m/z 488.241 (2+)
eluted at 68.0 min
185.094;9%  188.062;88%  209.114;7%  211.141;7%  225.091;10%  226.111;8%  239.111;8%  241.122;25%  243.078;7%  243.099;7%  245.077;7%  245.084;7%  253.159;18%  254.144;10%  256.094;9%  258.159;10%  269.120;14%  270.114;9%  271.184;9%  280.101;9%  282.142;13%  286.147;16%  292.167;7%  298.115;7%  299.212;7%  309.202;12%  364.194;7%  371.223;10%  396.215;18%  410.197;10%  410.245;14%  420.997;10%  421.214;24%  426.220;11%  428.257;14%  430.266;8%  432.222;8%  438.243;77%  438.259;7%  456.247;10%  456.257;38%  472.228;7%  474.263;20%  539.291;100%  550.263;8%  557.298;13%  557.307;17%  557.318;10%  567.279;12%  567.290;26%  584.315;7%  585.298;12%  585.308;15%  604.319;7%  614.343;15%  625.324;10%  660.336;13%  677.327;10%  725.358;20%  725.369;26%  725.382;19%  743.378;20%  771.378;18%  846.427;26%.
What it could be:
1. EGIREWW, probability 98%
Mods: none
Elemental formula: C46H62N12O12
Calculated mass: 974.4610 Da
Bonds covered: 4 of 6
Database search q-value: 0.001
Specificity: one end was not made by the enzyme
Order taken from the database: G2-R4
Ion assignments: b(4)-H2O at 438.243, b(4) at 456.257, b(5)-H2O at 567.290, y(6) at 846.427, a(6) at 743.378, b(6) at 771.378, a(5) at 557.307, b(3)-H2O at 282.142, b(5) at 585.298, int. REW at 472.228

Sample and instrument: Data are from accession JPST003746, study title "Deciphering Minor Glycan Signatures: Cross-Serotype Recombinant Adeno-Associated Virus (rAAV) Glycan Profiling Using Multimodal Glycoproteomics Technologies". Experimental condition: organism: adeno-associated virus (recombinant vector); material: purified recombinant AAV vector preparation. Enzyme used for proteolysis: Asp-N. Recorded on timsTOF fleX MALDI-2.